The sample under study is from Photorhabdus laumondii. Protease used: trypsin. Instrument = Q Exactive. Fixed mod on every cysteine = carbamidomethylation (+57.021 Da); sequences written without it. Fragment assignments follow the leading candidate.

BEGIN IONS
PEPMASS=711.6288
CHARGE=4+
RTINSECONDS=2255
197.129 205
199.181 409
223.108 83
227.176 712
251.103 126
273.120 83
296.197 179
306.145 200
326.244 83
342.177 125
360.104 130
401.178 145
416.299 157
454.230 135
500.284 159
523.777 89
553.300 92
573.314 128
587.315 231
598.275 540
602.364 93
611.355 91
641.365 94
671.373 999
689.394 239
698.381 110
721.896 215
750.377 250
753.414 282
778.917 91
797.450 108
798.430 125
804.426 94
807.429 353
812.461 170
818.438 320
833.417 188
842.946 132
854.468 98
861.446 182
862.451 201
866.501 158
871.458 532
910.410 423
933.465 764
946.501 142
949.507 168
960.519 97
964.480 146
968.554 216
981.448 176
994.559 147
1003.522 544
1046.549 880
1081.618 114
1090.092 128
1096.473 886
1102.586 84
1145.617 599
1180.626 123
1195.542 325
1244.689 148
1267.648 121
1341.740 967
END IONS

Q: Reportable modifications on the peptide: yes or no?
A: No, nothing to report.

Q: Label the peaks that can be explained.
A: y3 (416.30), y5 (602.36), y6 (689.39), y7 (818.44), y8 (933.47), y9 (1046.55), y9 2+ (523.78), y10 (1145.62), y10 2+ (573.31), y11 (1244.69), y12 (1341.74), y12 2+ (671.37), y13 2+ (721.90), y14 2+ (778.92), y15 2+ (807.43), y16 2+ (842.95), y17 2+ (871.46), y19 2+ (949.51), y22 2+ (1090.09), b3 (306.15), b9 (833.42), b10 (946.50), b11 (1003.52), b12 (1102.59), y15-H2O 2+ (798.43), y17-H2O 2+ (862.45), internal-PV (197.13), internal-YS-CO (223.11), internal-YS (251.10), internal-GNT (273.12), internal-PVV (296.20)

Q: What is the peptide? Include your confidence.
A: AAYSSGKPAIGVGAGNTPVVIDESADIKR
Probability correct: 0.99
Probable co-eluting peptide: GVSGEQISIVSYGK/2 at m/z 712.38, with y4 (454.23), y5 (553.30), y7 (753.41), y8 (866.50), y9 (994.56), y11 (1180.63), y12 (1267.65)